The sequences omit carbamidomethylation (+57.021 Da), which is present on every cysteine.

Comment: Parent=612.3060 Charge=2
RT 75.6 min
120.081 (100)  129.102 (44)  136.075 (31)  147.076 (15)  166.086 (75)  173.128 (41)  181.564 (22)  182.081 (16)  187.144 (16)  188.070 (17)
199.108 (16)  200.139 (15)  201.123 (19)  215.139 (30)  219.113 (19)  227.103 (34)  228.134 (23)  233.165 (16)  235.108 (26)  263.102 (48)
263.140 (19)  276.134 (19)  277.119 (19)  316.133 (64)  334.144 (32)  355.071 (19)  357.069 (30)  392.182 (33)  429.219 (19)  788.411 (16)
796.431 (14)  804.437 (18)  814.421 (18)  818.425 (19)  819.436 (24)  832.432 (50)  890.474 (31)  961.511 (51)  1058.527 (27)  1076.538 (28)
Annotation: imm(F) (120.081), y1 (166.086), b3-H2O (316.133), y9 (961.511), b8 (832.432), b2 (263.102), int PE (227.103), y3 (392.182), b3 (334.144), y8 (890.474), int LT (215.139), y10 (1076.538), b10 (1058.527), a2 (235.108), y7 (819.436), y2-H2O (277.119), b8-H2O (814.421), a8 (804.437), int LT-CO (187.144), int TP (199.108)
Proposed peptide: FDAAGRLTPEF
Assignment confidence: very high, 99%
Calculated mass: 1222.5982 Da | Mass error: -0.6 ppm | Matched intensity: 63% | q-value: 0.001 | Protein's organism: Homo sapiens | Order not shown by the fragments: G5-T8, P9-E10

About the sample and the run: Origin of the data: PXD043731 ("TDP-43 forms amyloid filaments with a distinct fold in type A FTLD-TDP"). Sample origin: Homo sapiens. The proteins were cleaved with chymotrypsin. The instrument was Orbitrap Eclipse, and the fragmentation method was HCD.